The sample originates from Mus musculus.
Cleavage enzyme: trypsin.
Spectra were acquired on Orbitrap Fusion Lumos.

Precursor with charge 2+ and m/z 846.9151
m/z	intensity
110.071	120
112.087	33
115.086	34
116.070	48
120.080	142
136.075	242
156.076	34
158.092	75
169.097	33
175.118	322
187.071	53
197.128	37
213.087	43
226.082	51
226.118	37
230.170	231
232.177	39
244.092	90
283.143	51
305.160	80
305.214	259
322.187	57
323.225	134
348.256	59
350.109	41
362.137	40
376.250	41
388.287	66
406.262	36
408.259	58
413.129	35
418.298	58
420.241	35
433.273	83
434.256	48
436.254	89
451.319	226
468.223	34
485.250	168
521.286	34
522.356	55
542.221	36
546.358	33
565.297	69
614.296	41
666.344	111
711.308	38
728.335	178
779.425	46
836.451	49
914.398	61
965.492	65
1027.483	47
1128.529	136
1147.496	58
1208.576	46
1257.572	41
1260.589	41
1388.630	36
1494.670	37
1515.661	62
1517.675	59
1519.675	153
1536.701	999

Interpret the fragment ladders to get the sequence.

The 2+ precursor ion, m/z 846.9151, has neutral mass 1691.816 Da.

Beginning at water plus a proton (19.018), read the y ions from the C-terminus:
y1 175.118: +156.100 = R
y2 322.187: +147.069 = F
y3 485.250: +163.063 = Y
y4 614.296: +129.046 = E
y5 728.335: +114.039 = N
y 914.398: +186.063 = tentatively W, or A + D, or E + G, order unknown
y 1027.483: +113.085 = L/I
y 1128.529: +101.046 = T
y 1257.572: +129.043 = E
Last y ion to whole peptide (MH+): 435.25 = M with the terminal +304.21

For the b series, read from the N-terminus and start from a proton (1.007):
b1 436.254: +435.247 = M with the terminal +304.21
b2 565.297: +129.043 = E
b3 666.344: +101.047 = T
b4 779.425: +113.081 = L/I
b5 836.451: +57.026 = G
b6 965.492: +129.041 = E
b8 1208.576: +243.084 = tentatively D + Q, or E + N, or G + W, order unknown
Delta mass, final b ion to full peptide (MH+ minus water): 466.24 = an unresolved gap

Spectrum assigned to (+304.21)-METLGENEYFR (calc. 1691.815 Da). The mass differences alone cannot distinguish L from I.

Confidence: near certain, 99%
Fragment assignments:
- immonium R-NH3, 112.087
- immonium F, 120.080
- immonium Y, 136.075
- y1-NH3+, 158.092
- y1+, 175.118
- y2-NH3+, 305.160
- whole tag, 305.214
- y2+, 322.187
- a1+, 408.259
- b1+, 436.254
- y3-NH3+, 468.223
- y3+, 485.250
- b2+, 565.297
- y4+, 614.296
- b3+, 666.344
- y5-NH3+, 711.308
- y5+, 728.335
- b4+, 779.425
- b5+, 836.451
- y7+, 914.398
- b6+, 965.492
- y8+, 1027.483
- y9+, 1128.529
- b8+, 1208.576
- y10+, 1257.572